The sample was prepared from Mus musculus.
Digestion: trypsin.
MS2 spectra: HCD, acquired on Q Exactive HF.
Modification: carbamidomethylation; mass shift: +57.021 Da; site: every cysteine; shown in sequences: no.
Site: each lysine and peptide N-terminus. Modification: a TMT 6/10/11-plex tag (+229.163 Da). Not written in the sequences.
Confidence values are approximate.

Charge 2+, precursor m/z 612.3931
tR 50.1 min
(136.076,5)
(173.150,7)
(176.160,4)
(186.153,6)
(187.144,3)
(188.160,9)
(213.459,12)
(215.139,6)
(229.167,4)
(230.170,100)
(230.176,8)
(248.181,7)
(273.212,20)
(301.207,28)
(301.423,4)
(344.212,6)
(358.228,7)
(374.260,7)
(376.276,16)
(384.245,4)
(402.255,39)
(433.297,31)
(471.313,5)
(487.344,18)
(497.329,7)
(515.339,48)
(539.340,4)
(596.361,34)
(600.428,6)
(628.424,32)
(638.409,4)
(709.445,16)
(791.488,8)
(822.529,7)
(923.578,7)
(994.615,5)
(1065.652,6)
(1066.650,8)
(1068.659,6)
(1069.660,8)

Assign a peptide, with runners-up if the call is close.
{"ATLLYGK": 0.99}

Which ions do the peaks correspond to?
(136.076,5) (imm Y)
(173.150,7) (?)
(176.160,4) (?)
(186.153,6) (?)
(187.144,3) (internal TL-CO)
(188.160,9) (?)
(213.459,12) (?)
(215.139,6) (internal TL)
(229.167,4) (?)
(230.170,100) (whole tag)
(230.176,8) (?)
(248.181,7) (?)
(273.212,20) (a1)
(301.207,28) (b1)
(301.423,4) (?)
(344.212,6) (?)
(358.228,7) (?)
(374.260,7) (a2)
(376.276,16) (y1)
(384.245,4) (b2-H2O)
(402.255,39) (b2)
(433.297,31) (y2)
(471.313,5) (?)
(487.344,18) (a3)
(497.329,7) (b3-H2O)
(515.339,48) (b3)
(539.340,4) (?)
(596.361,34) (y3)
(600.428,6) (a4)
(628.424,32) (b4)
(638.409,4) (?)
(709.445,16) (y4)
(791.488,8) (b5)
(822.529,7) (y5)
(923.578,7) (y6)
(994.615,5) (?)
(1065.652,6) (?)
(1066.650,8) (?)
(1068.659,6) (?)
(1069.660,8) (?)

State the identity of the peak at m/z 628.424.
At m/z 628.424 the ion is b4, which denotes the first 4 residues (ATLL), charge 1+.

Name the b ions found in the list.
b1, b2, b3, b4 and b5.